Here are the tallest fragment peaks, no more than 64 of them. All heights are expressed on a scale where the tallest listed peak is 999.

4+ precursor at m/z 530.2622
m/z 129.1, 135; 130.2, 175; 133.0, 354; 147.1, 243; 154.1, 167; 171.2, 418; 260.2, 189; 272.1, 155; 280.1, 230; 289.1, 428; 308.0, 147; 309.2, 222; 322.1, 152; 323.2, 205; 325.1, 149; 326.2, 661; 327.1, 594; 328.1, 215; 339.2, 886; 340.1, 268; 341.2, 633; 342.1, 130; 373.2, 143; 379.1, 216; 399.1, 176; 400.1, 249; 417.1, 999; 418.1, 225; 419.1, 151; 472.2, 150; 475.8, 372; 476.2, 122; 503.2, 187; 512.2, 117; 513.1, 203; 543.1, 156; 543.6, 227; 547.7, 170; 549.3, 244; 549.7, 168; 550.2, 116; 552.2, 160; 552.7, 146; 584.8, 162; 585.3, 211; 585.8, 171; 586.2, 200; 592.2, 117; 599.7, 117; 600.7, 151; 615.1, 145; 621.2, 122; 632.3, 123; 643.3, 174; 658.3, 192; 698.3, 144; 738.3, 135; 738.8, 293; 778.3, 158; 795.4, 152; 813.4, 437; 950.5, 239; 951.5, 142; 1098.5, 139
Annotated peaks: y1 +K at 147.1, y2 +L at 260.2, y3 +L at 373.2, y6 +SHT at 698.3, y7 +D at 813.4, y8 2+ +H at 475.8, y9 2+ +F at 549.3, y11 2+ +FA at 658.3, y12 2+ +C(cam) at 738.8, b2 +C(cam)Q at 289.1, b3 +Q at 417.1, b5 +LI at 643.3, y1-H2O at 129.1, b2-NH3 at 272.1, b3-H2O at 399.1, b3-NH3 at 400.1, b4-H2O at 512.2, a1 at 133.0, y10 2+ or b9 2+ at 584.8, y8 or b7 at 950.5, b3 isotope at 418.1
Best candidate: C(cam)QQLIC(cam)FAFHDSHTLLK (high)
Formula: C94H144N26O26S2
Mass error: +0.5 ppm
Explained intensity: 37%
Backbone bonds with an ion: 11 of 16
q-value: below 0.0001
Protein match: DNA recombination-mediator protein A (Tery_2745, Q110Z5)
Residues: 133-149
Organism: Trichodesmium erythraeum

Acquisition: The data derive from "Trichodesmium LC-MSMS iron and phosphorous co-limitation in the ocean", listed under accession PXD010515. Taxonomy: Trichodesmium erythraeum IMS101. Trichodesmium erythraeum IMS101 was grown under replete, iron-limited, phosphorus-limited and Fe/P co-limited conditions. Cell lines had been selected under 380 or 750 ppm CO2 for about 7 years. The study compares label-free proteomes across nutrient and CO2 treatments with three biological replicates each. Conditions of this sample: strain: IMS101. Enzyme: trypsin. Mass spectrometer: Orbitrap Fusion. The fragment scans are low resolution (about ±0.5 m/z).